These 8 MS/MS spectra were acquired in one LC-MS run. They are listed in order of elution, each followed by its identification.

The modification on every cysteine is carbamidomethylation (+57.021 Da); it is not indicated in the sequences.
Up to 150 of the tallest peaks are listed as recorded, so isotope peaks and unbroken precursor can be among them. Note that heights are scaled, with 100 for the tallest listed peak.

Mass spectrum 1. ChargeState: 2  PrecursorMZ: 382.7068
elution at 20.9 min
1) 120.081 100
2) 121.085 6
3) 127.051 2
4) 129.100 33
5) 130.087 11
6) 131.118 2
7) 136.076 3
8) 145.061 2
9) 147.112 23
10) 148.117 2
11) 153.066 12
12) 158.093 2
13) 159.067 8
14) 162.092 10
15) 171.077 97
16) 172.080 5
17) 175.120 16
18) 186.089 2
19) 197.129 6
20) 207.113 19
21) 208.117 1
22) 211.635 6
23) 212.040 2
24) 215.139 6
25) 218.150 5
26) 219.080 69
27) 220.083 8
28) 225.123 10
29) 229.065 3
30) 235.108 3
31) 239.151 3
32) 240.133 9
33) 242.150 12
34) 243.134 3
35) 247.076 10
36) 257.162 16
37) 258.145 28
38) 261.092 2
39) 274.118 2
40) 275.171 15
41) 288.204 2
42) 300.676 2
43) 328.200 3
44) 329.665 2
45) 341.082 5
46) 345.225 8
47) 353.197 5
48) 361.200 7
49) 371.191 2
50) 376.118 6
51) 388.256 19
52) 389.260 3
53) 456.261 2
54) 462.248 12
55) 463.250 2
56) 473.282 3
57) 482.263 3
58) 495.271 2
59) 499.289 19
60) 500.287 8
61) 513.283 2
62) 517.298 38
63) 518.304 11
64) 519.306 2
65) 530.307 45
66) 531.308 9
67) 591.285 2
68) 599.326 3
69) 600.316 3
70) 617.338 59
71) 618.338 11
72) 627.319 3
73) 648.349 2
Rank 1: FSGQGLR
Match confidence: 99%
Assignments: 120.08 = F immonium; 121.09 = F immonium iso1; 158.09 = y1-NH3; 175.12 = y1; 207.11 = a2; 208.12 = a2 iso1; 235.11 = b2; 274.12 = b3-H2O; 288.20 = y2; 328.20 = y3-NH3; 345.23 = y3; 456.26 = y4-NH3; 473.28 = y4; 513.28 = y5-NH3; 530.31 = y5; 531.31 = y5 iso1; 599.33 = y6-H2O; 600.32 = y6-NH3; 617.34 = y6; 618.34 = y6 iso1

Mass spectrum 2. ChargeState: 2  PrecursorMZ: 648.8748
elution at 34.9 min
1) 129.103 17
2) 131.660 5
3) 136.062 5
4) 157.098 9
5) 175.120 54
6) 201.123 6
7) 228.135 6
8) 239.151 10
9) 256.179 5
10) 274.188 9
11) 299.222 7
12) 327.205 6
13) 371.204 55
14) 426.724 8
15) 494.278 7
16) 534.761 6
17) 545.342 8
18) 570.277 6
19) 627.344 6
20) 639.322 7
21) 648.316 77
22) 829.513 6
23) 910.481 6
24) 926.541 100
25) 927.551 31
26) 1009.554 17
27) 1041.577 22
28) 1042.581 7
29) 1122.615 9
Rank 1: VRDPGNLGTVIR
Match confidence: 99%
Assignments: 175.12 = y1; 201.12 = int(TV); 228.14 = int(NL); 239.15 = b2-NH3; 256.18 = b2; 371.20 = b3; 545.34 = y5; 639.32 = b6; 910.48 = b9; 926.54 = y9; 927.55 = y9 iso1; 1009.55 = b10; 1041.58 = y10; 1042.58 = y10 iso1; 1122.62 = b11

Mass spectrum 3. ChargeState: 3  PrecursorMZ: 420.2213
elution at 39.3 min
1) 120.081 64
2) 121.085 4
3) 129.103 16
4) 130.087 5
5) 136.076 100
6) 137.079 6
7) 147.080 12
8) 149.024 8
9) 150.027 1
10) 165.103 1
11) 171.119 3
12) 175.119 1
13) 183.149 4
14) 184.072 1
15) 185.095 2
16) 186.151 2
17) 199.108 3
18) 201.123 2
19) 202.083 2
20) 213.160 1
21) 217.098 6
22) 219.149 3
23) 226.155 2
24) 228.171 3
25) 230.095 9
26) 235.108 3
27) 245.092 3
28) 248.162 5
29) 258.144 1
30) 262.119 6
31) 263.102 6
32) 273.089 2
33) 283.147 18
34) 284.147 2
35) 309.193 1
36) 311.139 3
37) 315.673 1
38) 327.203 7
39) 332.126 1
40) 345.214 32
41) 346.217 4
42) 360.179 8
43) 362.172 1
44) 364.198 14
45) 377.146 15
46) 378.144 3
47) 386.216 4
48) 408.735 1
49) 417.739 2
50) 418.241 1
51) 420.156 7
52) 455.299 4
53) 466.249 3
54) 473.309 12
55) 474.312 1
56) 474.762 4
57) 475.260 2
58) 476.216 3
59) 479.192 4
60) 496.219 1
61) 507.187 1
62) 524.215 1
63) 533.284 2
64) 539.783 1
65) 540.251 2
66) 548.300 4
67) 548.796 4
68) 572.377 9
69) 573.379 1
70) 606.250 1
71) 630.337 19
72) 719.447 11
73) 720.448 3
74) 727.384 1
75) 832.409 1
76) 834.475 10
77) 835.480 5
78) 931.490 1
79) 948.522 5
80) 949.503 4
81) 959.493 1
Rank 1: YFNDFVKPTK
Match confidence: 99%
Assignments: 120.08 = F immonium; 121.09 = F immonium iso1; 129.10 = y1-H2O; 130.09 = y1-NH3; 136.08 = Y immonium; 137.08 = Y immonium iso1; 199.11 = int(PT); 226.16 = int(KP); 228.17 = int(VK); 235.11 = int(DF-CO); 248.16 = y2; 262.12 = int(FN); 263.10 = int(DF); 283.15 = a2; 311.14 = b2; 327.20 = y3-H2O; 345.21 = y3; 346.22 = y3 iso1; 362.17 = int(DFV); 377.15 = int(FND); 408.74 = y7-H2O 2+; 417.74 = y7 2+; 418.24 = y7 2+ iso1; 455.30 = y4-H2O; 466.25 = y8-NH3 2+; 473.31 = y4; 474.31 = y4 iso1; 474.76 = y8 2+; 475.26 = y8 2+ iso1; 476.22 = int(NDFV); 524.22 = int(FNDF); 539.78 = y9-NH3 2+; 548.30 = y9 2+; 572.38 = y5; 573.38 = y5 iso1; 719.45 = y6; 720.45 = y6 iso1; 834.48 = y7; 835.48 = y7 iso1; 931.49 = y8-NH3; 948.52 = y8

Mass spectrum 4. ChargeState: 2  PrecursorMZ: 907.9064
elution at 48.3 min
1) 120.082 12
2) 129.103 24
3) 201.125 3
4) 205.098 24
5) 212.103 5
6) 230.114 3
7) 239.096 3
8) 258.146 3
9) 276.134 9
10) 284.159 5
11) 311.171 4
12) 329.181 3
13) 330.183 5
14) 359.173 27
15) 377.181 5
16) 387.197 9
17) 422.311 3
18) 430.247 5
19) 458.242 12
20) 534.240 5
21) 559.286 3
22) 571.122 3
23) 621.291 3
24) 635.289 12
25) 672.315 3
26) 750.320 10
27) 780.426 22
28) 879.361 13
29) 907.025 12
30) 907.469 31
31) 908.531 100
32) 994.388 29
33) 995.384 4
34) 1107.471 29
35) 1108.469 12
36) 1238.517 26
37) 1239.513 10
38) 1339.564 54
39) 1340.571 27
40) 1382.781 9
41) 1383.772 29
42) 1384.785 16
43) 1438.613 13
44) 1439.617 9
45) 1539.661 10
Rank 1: FGATVTMIDEDTEEEK
Match confidence: 99%
Assignments: 120.08 = F immonium; 129.10 = y1-H2O; 201.13 = int(TV); 205.10 = b2; 212.10 = int(GAT-H2O); 230.11 = int(GAT); 258.15 = y2-H2O; 276.13 = b3; 329.18 = int(GATV); 359.17 = b4-H2O; 377.18 = b4; 458.24 = b5-H2O; 534.24 = y4; 559.29 = b6-H2O; 635.29 = y5; 750.32 = y6; 879.36 = y7; 994.39 = y8; 995.38 = y8 iso1; 1107.47 = y9; 1108.47 = y9 iso1; 1238.52 = y10; 1239.51 = y10 iso1; 1339.56 = y11; 1340.57 = y11 iso1; 1438.61 = y12; 1439.62 = y12 iso1; 1539.66 = b14

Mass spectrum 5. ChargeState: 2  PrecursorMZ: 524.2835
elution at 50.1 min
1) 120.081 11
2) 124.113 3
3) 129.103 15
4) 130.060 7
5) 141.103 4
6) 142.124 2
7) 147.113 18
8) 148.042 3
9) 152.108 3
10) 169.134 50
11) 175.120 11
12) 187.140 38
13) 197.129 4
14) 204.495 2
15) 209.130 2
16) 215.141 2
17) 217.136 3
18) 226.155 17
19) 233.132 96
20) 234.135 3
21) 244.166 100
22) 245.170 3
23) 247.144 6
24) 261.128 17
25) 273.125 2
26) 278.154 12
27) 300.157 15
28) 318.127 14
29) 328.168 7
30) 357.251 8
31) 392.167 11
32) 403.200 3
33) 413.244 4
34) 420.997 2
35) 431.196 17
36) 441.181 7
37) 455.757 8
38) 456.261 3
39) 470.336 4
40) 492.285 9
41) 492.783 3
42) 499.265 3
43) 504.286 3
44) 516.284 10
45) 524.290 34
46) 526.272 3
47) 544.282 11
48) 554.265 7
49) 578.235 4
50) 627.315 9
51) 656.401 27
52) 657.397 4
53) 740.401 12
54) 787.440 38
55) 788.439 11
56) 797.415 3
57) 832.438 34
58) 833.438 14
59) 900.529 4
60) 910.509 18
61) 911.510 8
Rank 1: M(ox)IMGELLPK
Match confidence: 99%
Assignments: 129.10 = y1-H2O; 147.11 = y1; 197.13 = b2-CH4SO; 226.16 = y2-H2O; 233.13 = a2; 234.14 = a2 iso1; 244.17 = y2; 245.17 = y2 iso1; 261.13 = b2; 300.16 = int(GEL); 328.17 = b3-CH4SO; 357.25 = y3; 392.17 = b3; 413.24 = int(GELL); 431.20 = int(IMGE); 470.34 = y4; 492.29 = prec-CH4SO 2+; 492.78 = prec-CH4SO 2+ iso1; 578.24 = b5; 627.32 = b6-CH4SO; 656.40 = y6; 740.40 = b7-CH4SO; 787.44 = y7; 788.44 = y7 iso1; 900.53 = y8

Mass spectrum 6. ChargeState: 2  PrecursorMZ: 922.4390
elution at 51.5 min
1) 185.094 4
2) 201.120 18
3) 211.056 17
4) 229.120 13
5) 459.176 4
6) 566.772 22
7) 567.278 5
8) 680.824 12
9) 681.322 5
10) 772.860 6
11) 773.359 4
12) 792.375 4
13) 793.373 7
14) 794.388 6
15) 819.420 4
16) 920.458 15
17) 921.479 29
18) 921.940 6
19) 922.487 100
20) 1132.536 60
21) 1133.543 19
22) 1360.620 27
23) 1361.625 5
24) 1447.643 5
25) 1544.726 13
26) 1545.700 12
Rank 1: DIAPSPMPDTGGAWATTR
Match confidence: 90%
Assignments: 185.09 = int(PS); 201.12 = a2; 229.12 = b2; 566.77 = y11 2+; 567.28 = y11 2+ iso1; 680.82 = y13 2+; 681.32 = y13 2+ iso1; 772.86 = y15 2+; 773.36 = y15 2+ iso1; 819.42 = y8; 920.46 = y9; 1132.54 = y11; 1133.54 = y11 iso1; 1360.62 = y13; 1361.63 = y13 iso1; 1447.64 = y14; 1544.73 = y15

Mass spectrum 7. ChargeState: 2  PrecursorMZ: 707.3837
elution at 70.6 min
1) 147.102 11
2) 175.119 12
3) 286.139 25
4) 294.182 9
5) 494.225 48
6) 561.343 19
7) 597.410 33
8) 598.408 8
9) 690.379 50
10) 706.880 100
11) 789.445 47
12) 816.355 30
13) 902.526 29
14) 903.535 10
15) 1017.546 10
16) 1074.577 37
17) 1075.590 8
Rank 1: EPLGDLVETLTAR
Match confidence: 99%
Assignments: 175.12 = y1; 286.14 = int(LGD); 494.23 = b5-H2O; 561.34 = y5; 690.38 = y6; 789.45 = y7; 902.53 = y8; 903.54 = y8 iso1; 1017.55 = y9; 1074.58 = y10

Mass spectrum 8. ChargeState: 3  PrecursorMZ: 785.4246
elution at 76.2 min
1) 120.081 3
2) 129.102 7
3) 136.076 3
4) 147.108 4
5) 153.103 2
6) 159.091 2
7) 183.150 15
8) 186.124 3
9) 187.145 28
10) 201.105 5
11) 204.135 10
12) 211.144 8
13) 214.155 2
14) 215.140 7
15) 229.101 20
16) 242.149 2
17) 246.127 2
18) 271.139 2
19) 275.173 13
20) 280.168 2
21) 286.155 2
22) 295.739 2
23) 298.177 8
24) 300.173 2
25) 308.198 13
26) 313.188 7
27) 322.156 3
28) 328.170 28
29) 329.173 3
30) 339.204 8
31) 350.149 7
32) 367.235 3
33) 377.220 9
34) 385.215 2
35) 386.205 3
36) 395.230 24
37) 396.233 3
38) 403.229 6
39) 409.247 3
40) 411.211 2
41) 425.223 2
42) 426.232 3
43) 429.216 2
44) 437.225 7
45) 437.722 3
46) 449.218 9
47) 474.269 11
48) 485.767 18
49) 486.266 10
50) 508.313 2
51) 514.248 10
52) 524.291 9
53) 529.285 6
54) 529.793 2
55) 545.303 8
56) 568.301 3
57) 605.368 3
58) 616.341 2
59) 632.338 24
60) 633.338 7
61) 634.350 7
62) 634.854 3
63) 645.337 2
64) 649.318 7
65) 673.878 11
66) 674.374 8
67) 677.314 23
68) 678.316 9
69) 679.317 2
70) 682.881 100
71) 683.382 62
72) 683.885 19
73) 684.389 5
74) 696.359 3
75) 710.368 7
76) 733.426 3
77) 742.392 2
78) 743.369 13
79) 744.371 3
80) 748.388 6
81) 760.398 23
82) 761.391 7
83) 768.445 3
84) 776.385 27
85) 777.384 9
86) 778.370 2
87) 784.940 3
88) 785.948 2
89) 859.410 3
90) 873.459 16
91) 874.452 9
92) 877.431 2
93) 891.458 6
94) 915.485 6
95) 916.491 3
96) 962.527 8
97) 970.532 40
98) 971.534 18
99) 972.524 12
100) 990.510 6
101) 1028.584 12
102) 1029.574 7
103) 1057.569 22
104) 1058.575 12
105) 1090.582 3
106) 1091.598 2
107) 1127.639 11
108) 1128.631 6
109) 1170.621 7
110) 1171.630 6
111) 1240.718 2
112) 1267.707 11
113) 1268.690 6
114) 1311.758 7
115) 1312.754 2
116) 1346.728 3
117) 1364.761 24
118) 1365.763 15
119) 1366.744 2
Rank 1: TLPMVWYVPPLSPLQSAAQAGK
Match confidence: 99%
Assignments: 129.10 = y1-H2O; 136.08 = Y immonium; 159.09 = W immonium; 183.15 = int(LP-CO); 186.12 = y2-H2O; 187.15 = a2; 201.11 = int(PM-CO); 204.14 = y2; 211.14 = int(LP); 214.16 = int(LQ-CO); 215.14 = b2; 229.10 = int(PM); 242.15 = int(LQ); 271.14 = int(AAQ); 275.17 = y3; 280.17 = int(PLS-H2O); 286.16 = int(VW); 298.18 = int(PLS); 308.20 = int(PPL); 322.16 = int(WY-CO); 328.17 = int(PMV); 329.17 = int(PMV) iso1; 339.20 = int(PLQ); 350.15 = int(WY); 386.21 = y4-NH3; 395.23 = int(PPLS); 396.23 = int(PPLS) iso1; 403.23 = y4; 425.22 = b4-H2O; 449.22 = int(VWY); 474.27 = y5; 485.77 = y10 2+; 486.27 = y10 2+ iso1; 508.31 = int(PLSPL); 514.25 = int(PMVW); 524.29 = b5-H2O; 529.29 = y11 2+; 545.30 = y6; 605.37 = int(PPLSPL); 632.34 = y7; 633.34 = y7 iso1; 634.35 = y13 2+; 634.85 = y13 2+ iso1; 673.88 = y14-H2O 2+; 674.37 = y14-H2O 2+ iso1; 677.31 = int(PMVWY); 678.32 = int(PMVWY) iso1; 679.32 = int(PMVWY) iso2; 682.88 = y14 2+; 683.38 = y14 2+ iso1; 683.89 = y14 2+ iso2; 684.39 = y14 2+ iso3; 710.37 = b6-H2O; 742.39 = y8-H2O; 743.37 = y8-NH3; 744.37 = y8-NH3 iso1; 760.40 = y8; 776.39 = int(PMVWYV); 777.38 = int(PMVWYV) iso1; 891.46 = b7; 970.53 = y10; 971.53 = y10 iso1; 990.51 = b8; 1057.57 = y11; 1058.58 = y11 iso1; 1267.71 = y13; 1346.73 = y14-H2O; 1364.76 = y14; 1365.76 = y14 iso1; 1366.74 = b12-H2O

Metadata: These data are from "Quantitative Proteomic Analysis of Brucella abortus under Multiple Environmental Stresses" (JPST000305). Organism: Brucella abortus. Cleavage enzyme: trypsin. Data acquired on Q Exactive.